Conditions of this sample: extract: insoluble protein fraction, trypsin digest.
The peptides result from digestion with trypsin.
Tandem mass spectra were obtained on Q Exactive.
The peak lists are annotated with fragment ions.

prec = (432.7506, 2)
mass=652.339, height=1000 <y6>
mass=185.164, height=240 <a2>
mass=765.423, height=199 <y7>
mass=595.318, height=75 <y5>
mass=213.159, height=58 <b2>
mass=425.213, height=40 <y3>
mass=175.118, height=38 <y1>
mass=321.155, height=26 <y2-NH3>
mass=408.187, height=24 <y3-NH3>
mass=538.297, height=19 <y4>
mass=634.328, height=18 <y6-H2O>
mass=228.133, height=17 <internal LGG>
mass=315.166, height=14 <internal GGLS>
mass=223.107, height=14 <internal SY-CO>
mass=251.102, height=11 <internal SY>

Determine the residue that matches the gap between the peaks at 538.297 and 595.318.
The gap equals 57.021 and corresponds to glycine (G), which has a residue mass of 57.021.

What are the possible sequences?
VLGGLSYR, very high, 99%

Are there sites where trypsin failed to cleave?
Missed cleavages: none.